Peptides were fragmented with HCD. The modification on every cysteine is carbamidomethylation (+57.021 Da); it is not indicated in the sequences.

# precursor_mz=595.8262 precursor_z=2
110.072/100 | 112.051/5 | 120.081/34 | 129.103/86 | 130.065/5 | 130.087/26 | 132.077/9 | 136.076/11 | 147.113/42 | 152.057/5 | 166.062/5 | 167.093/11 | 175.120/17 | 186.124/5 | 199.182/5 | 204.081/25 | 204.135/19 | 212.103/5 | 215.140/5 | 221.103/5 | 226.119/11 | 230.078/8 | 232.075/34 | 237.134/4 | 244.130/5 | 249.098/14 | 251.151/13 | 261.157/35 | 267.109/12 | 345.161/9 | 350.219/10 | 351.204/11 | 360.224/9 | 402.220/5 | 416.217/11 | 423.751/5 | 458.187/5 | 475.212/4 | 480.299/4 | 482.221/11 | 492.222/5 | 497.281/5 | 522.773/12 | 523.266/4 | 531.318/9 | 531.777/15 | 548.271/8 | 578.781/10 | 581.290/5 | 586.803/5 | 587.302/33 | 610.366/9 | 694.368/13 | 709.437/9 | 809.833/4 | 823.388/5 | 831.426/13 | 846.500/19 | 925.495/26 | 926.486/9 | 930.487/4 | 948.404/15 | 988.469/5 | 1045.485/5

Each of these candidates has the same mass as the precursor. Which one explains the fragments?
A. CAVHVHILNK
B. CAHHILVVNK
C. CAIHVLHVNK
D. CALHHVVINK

Candidate C. Matched fragment ions of the b and y series: 6 for A, 9 for B, 18 for C and 11 for D.

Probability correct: 99%
Labelled peaks:
- 110.072: immonium H
- 129.103: y1-18
- 147.113: y1
- 261.157: y2
- 232.075: b2
- 130.087: y1-17
- 204.081: a2
- 846.500: y7
- 831.426: b7
- 251.151: int(IH)
- 694.368: b6
- 522.773: b9^2+
- 482.221: b4
- 416.217: b7^2+
- 350.219: int(IHV)
- 345.161: b3
- 360.224: y3
- 610.366: y5
- 709.437: y6
- 244.130: y2-17
- 423.751: y7^2+
- 581.290: b5
- 497.281: y4
- 930.487: b8
- 480.299: y8^2+
- 237.134: int(HV)